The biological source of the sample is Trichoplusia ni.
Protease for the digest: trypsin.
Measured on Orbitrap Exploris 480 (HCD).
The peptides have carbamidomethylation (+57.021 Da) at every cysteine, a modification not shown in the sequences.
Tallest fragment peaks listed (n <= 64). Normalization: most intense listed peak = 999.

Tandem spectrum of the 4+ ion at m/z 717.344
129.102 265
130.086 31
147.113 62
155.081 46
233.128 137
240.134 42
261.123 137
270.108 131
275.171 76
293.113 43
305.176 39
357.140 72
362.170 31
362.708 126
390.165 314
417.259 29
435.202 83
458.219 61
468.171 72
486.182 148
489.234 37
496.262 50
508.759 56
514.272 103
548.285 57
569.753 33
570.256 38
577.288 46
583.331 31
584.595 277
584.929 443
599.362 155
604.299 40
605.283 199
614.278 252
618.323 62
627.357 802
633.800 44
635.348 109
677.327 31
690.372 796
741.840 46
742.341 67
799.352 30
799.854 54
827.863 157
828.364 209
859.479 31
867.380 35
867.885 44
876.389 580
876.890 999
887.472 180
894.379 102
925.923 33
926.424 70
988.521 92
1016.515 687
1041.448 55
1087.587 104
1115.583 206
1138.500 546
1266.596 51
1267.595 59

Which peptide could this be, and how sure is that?
RAQGTLPYEVPGDSEKPFGCELCGAK (0.99)

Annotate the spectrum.
147.113 y1; 275.171 y3; 435.202 y4; 548.285 y5; 677.327 y6; 894.379 y8; 1041.448 y9; 1138.500 y10; 569.753 y10^2; 1266.596 y11; 633.800 y11^2; 741.840 y13^2; 799.352 y14^2; 827.863 y15^2; 876.389 y16^2; 584.595 y16^3; 925.923 y17^2; 514.272 b5; 627.357 b6; 362.708 b7^2; 887.472 b8; 1016.515 b9; 508.759 b9^2; 1115.583 b10; 129.102 y1-18; 130.086 y1-17; 867.380 y16-18^2; 496.262 b5-18; 305.176 b6-18^2; 599.362 a6; 859.479 a8; 988.521 a9; 1087.587 a10; 155.081 internal PG; 233.128 internal PY-28; 261.123 internal PY; 270.108 internal PGD; 293.113 internal YE; 357.140 internal PGDS; 390.165 internal PYE; 486.182 internal PGDSE; 489.234 internal PYEV; 614.278 internal PGDSEK; 570.256 y10^2 isotope; 584.929 y16^3 isotope; 742.341 y13^2 isotope; 799.854 y14^2 isotope; 828.364 y15^2 isotope; 867.885 y16-18^2 isotope; 876.890 y16^2 isotope; 926.424 y17^2 isotope; 1267.595 y11 isotope

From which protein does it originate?
Zinc finger protein ubi-d4 isoform X3 (LOC113494282, A0A7E5VJA1), residues 222 to 247.

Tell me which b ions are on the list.
b5, b6, b7, b8, b9 and b10.